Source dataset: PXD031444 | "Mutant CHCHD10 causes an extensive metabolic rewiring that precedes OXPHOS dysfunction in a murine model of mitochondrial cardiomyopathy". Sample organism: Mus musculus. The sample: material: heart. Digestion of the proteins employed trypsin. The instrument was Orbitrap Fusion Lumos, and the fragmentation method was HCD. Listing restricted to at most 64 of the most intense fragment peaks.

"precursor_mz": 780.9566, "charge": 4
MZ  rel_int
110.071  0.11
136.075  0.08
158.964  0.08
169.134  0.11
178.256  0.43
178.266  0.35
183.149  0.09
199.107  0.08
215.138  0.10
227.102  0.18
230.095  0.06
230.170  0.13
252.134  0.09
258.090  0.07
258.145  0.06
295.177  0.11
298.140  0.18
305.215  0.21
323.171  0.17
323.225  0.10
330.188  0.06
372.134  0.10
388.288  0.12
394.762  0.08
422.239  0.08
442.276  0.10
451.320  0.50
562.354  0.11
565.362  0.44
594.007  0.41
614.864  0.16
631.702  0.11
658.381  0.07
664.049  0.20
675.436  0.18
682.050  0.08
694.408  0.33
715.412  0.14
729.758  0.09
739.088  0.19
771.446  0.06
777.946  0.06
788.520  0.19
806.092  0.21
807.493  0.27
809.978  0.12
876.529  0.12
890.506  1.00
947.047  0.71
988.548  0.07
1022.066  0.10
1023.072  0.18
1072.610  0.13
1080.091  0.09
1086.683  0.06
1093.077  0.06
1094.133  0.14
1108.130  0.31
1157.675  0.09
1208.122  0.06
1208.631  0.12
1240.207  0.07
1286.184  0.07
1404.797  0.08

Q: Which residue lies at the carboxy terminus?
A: It is lysine (K).

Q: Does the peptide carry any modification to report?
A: Yes. Modification list: a TMTpro tag on the N-terminus and a TMTpro tag on K24.

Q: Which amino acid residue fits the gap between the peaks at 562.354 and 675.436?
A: Peak-to-peak difference 113.082; matches leucine or isoleucine (L/I), residue mass 113.084.

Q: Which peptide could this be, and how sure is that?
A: [TMTpro]-GTVIIIANHGDRIDIPPGAVLENK[TMTpro], probability 99%

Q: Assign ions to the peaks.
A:
110.071	immonium H
252.134	internal PPG
305.215	intact tag
323.171	internal PPGA
422.239	internal PPGAV
451.320	y1
562.354	b3
565.362	y2
594.007	b14(3+)
614.864	y9(2+)
631.702	b15(3+)
664.049	b16(3+)
675.436	b4
694.408	y3
715.412	b18(3+)
739.088	b19(3+)
788.520	b5
807.493	y4
890.506	b14(2+)
947.047	b15(2+)
1072.610	b18(2+)
1086.683	b8
1108.130	b19(2+)
1157.675	b20(2+)

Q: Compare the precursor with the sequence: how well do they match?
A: The calculated value is m/z 780.9561, and the resulting error is +0.7 ppm.